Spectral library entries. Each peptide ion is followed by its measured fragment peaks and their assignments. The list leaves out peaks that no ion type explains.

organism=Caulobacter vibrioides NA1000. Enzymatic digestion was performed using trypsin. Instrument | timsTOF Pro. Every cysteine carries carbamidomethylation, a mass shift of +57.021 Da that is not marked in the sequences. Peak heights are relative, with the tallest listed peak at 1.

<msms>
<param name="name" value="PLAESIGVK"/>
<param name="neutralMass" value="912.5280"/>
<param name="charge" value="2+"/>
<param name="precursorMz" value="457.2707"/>
<m_z>288.121 303.201 314.172 387.188 416.292 498.253 503.316 632.354 703.397 816.482 913.531</m_z>
<intensity>0.036 0.076 0.070 0.045 0.036 0.088 0.135 0.034 1.000 0.482 0.295</intensity>
<annotation>"AES internal" "y3" "LAE internal" "ESIG internal" "y4" "b5" "y5" "y6" "y7" "y8" "precursor"</annotation>
</msms>
Confidence: 99%

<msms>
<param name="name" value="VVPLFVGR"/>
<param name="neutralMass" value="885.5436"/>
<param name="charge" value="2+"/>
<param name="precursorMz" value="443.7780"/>
<m_z>211.145 232.141 261.162 331.213 344.710 417.246 461.251 478.279 591.361 671.396 688.412</m_z>
<intensity>0.021 0.032 0.022 0.058 0.110 0.013 0.013 0.759 0.617 0.068 1.000</intensity>
<annotation>"PL internal" "y2" "LF internal" "y3" "y6²⁺" "LFVG internal" "y4-NH3" "y4" "y5" "y6-NH3" "y6"</annotation>
</msms>
Confidence: 99%